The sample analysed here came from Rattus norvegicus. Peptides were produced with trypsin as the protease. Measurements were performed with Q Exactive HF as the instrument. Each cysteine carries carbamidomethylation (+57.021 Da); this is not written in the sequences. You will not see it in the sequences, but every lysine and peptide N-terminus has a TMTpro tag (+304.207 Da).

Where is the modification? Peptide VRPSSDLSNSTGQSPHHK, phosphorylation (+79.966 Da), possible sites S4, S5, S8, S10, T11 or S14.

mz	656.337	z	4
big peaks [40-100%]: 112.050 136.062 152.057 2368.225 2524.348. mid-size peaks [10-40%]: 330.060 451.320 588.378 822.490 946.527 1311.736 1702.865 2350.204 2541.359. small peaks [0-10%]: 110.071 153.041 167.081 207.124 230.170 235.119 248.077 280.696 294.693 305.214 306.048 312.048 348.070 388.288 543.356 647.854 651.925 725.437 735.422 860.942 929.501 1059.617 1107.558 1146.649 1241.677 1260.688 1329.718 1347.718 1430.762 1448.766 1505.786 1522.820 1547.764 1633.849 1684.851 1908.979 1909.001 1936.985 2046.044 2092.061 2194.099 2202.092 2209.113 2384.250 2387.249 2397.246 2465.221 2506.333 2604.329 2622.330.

So it is S14: VRPSSDLSNSTGQS[+79.9663]PHHK. Ion(s) b11+ at 1448.766, b12+ at 1505.786 and b13+ at 1633.849: match for S14, no match for T11. Putting the modification on S14 matches b10+ at 1347.718, b12+ at 1505.786 and b13+ at 1633.849; putting it on S10 does not. Agreement with b9+ at 1260.688, b12+ at 1505.786 and b13+ at 1633.849 is found for S14 but not for S8.

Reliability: 0.99
Matched peaks: 110.07 (imm(H)); 280.70 (b2++); 294.69 (y2++); 305.21 (tag ion); 451.32 (y1+); 543.36 (b2-NH3+); 588.38 (y2+); 725.44 (y3+); 822.49 (y4+); 929.50 (b6-NH3+); 946.53 (b6+); 1059.62 (b7+); 1146.65 (b8+); 1260.69 (b9+); 1329.72 (b10-H2O+); 1347.72 (b10+); 1430.76 (b11-H2O+); 1448.77 (b11+); 1505.79 (b12+); 1633.85 (b13+); 1702.87 (b14-H3PO4+); 1936.99 (b16-H3PO4+); 2622.33 (precursor+)